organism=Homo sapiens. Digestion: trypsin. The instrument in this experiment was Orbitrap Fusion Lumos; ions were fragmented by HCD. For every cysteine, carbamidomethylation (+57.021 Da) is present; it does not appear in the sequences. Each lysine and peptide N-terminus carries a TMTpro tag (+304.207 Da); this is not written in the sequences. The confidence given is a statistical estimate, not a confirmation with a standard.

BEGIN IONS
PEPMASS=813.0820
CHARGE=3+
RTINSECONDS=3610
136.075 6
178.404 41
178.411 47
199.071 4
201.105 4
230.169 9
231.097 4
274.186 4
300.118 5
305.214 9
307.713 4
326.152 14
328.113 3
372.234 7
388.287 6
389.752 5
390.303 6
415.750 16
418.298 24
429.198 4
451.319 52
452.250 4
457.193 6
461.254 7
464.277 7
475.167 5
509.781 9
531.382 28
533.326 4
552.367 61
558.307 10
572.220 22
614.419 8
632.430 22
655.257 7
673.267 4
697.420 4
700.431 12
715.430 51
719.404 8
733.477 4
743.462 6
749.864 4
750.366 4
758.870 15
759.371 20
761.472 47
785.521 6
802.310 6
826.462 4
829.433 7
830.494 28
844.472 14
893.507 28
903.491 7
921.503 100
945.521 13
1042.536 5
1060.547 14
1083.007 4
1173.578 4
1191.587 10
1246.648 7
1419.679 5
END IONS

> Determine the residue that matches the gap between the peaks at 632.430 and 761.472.
Spacing 129.042 -> glutamate (E), residue mass 129.043.

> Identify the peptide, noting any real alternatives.
- LLTECPPMMDTEYTK: 99%

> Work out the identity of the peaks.
y1 451.319; y2 552.367; y3 715.430; y4 844.472; y5 945.521; y6 1060.547; y7 1191.587; y9 1419.679; y10++ 758.870; b1 418.298; b2 531.382; b3 632.430; b4 761.472; b5 921.503; b8 1246.648; y3-H2O 697.420; y4-H2O 826.462; y6-H2O 1042.536; y7-H2O 1173.578; y10-H2O++ 749.864; b3-H2O 614.419; b4-H2O 743.462; b5-H2O 903.491; a1 390.303; a4 733.477; a5 893.507; internal TE 231.097; internal PPM 326.152; internal PPMM 457.193; internal PMMD 475.167; internal PPMMD 572.220; internal PPMMDT 673.267; imm(Y) 136.075; intact tag 305.214; y10-H2O++ isotope 750.366; y10++ isotope 759.371

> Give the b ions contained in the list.
b1, b2, b3, b4, b5 and b8.

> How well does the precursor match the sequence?
With a calculated m/z of 813.0818, the error comes to +0.2 ppm.